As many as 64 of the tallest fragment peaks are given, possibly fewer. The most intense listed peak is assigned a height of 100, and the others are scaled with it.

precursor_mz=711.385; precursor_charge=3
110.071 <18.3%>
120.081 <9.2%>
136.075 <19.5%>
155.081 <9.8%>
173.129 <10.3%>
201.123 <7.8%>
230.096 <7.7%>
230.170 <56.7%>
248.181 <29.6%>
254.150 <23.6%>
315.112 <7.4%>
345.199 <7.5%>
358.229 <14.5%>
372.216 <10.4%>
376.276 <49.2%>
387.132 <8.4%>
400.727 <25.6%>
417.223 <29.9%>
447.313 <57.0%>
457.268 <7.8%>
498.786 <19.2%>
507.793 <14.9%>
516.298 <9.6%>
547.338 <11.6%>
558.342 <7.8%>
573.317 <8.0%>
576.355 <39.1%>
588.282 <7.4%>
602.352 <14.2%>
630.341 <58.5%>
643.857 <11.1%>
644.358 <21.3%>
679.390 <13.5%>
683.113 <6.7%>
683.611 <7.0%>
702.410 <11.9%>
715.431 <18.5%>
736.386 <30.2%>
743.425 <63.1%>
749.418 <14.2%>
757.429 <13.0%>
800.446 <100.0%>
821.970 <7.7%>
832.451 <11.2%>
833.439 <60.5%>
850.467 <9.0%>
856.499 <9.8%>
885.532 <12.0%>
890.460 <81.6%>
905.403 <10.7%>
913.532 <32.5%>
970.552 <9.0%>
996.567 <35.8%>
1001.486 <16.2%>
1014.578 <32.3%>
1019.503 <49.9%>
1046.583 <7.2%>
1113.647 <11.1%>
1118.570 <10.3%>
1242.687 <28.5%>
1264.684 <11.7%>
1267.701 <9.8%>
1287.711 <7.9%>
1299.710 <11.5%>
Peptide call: (+229.16)-GAGTGGLGLTVEGPC(+57.02)EAK(+229.16)
P(correct): 99%
Formula: C85[13C]8H156N22[15N]2O30S
Monoisotopic mass: 2131.1349 Da
Share of listed intensity explained: 70%
Precursor neutral mass: 2131.133 Da
Stretches of unproven order: G1-A2, G3-T4
Peak identities:
376.28	y1+
447.31	y2+
576.36	y3+
736.39	y4+
833.44	y5+
417.22	y5++
890.46	y6+
1019.50	y7+
1118.57	y8+
358.23	b2+
516.30	b4+
573.32	b5+
630.34	b6+
743.43	b7+
800.45	b8+
913.53	b9+
1014.58	b10+
1113.65	b11+
1242.69	b12+
1299.71	b13+
558.34	y3-H2O+
1001.49	y7-H2O+
996.57	b10-H2O+
715.43	a7+
885.53	a9+
155.08	int. GP
173.13	int. TV-CO
201.12	int. TV
315.11	int. GPC(+57.02)
387.13	int. PC(+57.02)E
230.17	cleaved tag

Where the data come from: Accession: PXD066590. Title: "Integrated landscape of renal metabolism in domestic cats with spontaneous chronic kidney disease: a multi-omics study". Species: Felis catus. Conditions of this sample: material: kidney medulla. Digest: trypsin. Instrument used: Orbitrap Fusion Lumos.